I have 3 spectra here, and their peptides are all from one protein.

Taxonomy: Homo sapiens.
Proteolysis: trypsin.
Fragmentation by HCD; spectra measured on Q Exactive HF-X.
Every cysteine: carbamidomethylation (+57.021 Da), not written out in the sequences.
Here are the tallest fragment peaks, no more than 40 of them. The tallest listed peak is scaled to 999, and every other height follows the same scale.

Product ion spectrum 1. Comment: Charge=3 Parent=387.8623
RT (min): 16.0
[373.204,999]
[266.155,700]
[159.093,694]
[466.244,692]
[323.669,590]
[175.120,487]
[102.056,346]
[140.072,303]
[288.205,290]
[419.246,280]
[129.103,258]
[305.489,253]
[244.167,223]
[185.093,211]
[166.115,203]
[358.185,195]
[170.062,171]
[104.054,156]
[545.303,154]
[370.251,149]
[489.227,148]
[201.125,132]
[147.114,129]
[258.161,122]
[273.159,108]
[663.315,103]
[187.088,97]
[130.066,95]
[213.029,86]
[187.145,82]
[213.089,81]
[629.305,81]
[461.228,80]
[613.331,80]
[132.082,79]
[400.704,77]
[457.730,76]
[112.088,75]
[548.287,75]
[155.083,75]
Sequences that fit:
1. ETWVDAERR (confidence 0.99)
Peaks accounted for:
[373.204,999] y6++
[266.155,700] y4++
[159.093,694] imm W
[466.244,692] y7++
[323.669,590] y5++
[175.120,487] y1
[102.056,346] a1
[140.072,303] unknown
[288.205,290] unknown
[419.246,280] unknown
[129.103,258] unknown
[305.489,253] unknown
[244.167,223] unknown
[185.093,211] unknown
[166.115,203] y2++
[358.185,195] unknown
[170.062,171] unknown
[104.054,156] unknown
[545.303,154] unknown
[370.251,149] unknown
[489.227,148] unknown
[201.125,132] unknown
[147.114,129] unknown
[258.161,122] unknown
[273.159,108] unknown
[663.315,103] unknown
[187.088,97] unknown
[130.066,95] unknown
[213.029,86] unknown
[187.145,82] unknown
[213.089,81] b2-H2O
[629.305,81] y5-NH3
[461.228,80] unknown
[613.331,80] unknown
[132.082,79] unknown
[400.704,77] unknown
[457.730,76] y7-NH3++
[112.088,75] imm R-NH3
[548.287,75] unknown
[155.083,75] unknown
Likely co-fragmented peptide: KQLQDEMLR, charge 3, m/z 387.54; its peaks: 288.205 [y2] | 419.246 [y3] | 548.287 [y4] | 613.331 [b5] | 663.315 [y5]

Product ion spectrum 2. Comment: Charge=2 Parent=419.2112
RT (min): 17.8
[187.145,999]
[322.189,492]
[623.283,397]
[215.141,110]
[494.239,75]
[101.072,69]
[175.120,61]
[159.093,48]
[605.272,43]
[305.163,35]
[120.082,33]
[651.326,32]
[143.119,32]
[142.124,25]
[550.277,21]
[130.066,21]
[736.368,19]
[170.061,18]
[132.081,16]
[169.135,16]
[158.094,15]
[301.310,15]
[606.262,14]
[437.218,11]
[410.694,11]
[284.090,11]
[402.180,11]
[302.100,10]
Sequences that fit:
1. TIEGDFR (confidence 0.99)
Peaks accounted for:
[187.145,999] a2
[322.189,492] y2
[623.283,397] y5
[215.141,110] b2
[494.239,75] y4
[101.072,69] unknown
[175.120,61] y1
[159.093,48] unknown
[605.272,43] y5-H2O
[305.163,35] y2-NH3
[120.082,33] imm F
[651.326,32] unknown
[143.119,32] unknown
[142.124,25] unknown
[550.277,21] unknown
[130.066,21] unknown
[736.368,19] y6
[170.061,18] unknown
[132.081,16] unknown
[169.135,16] unknown
[158.094,15] y1-NH3
[301.310,15] unknown
[606.262,14] y5-NH3
[437.218,11] y3
[410.694,11] p-NH3++
[284.090,11] internal EGD-H2O
[402.180,11] unknown
[302.100,10] internal EGD

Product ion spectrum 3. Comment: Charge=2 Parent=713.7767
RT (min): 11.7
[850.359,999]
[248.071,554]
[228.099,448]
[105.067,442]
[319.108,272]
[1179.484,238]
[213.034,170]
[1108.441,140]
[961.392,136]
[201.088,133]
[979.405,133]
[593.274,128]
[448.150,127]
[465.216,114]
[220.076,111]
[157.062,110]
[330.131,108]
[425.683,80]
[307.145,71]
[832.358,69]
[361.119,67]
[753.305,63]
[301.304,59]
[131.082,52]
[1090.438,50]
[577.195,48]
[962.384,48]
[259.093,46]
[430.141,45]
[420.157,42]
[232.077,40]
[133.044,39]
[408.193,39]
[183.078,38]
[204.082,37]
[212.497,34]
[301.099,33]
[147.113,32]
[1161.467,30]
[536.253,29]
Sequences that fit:
1. SCAEEPCGAGTCK (confidence 0.99)
Peaks accounted for:
[850.359,999] y8
[248.071,554] b2
[228.099,448] unknown
[105.067,442] unknown
[319.108,272] b3
[1179.484,238] y11
[213.034,170] unknown
[1108.441,140] y10
[961.392,136] y9-H2O
[201.088,133] internal AE
[979.405,133] y9
[593.274,128] y6
[448.150,127] b4
[465.216,114] y4
[220.076,111] a2
[157.062,110] unknown
[330.131,108] internal AEE
[425.683,80] y8++
[307.145,71] y2
[832.358,69] unknown
[361.119,67] internal CAE
[753.305,63] y7
[301.304,59] unknown
[131.082,52] unknown
[1090.438,50] y10-H2O
[577.195,48] b5
[962.384,48] y9-NH3
[259.093,46] internal EE
[430.141,45] b4-H2O
[420.157,42] a4
[232.077,40] internal CA
[133.044,39] imm C(cam)
[408.193,39] y3
[183.078,38] internal AE-H2O
[204.082,37] internal CA-CO
[212.497,34] unknown
[301.099,33] b3-H2O
[147.113,32] y1
[1161.467,30] y11-H2O
[536.253,29] y5

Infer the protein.
Aggrecan core protein (ACAN, P16112).